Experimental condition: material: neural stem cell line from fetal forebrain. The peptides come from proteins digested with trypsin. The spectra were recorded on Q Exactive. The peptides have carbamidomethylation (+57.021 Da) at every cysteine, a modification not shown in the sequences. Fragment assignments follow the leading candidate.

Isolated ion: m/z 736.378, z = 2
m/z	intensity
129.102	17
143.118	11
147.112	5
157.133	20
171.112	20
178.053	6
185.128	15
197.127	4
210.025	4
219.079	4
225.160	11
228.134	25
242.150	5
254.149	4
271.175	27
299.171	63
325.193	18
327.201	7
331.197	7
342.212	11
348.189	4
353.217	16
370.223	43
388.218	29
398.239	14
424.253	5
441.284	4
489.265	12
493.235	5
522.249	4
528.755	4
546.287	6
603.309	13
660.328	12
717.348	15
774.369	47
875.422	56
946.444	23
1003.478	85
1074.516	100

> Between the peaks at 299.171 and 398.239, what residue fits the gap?
The residue mass of valine (V) is 99.068, which matches the gap of 99.068.

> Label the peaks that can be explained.
y_14 (1074.516); y_13 (1003.478); b_4 (299.171); y_11 (875.422); y_10 (774.369); y_4 (388.218); a_4 (271.175); internal-AGV (228.134); b_2 (171.112); y_1-H2O (129.102); y_9 (717.348); b_5 (398.239); y_7 (603.309); y_5 (489.265); y_8 (660.328); a_2 (143.118); y_3 (331.197); y_6 (546.287); b_3 (242.150); y_1 (147.112); y_13-H2O++ (493.235); y_14-H2O++ (528.755)

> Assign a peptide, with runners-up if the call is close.
- VAAGVAGATGGGGGTGPSK, 99%

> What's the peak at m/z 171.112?
mz=171.112; ion=b_2; description=the first 2 residues (VA), charge 1+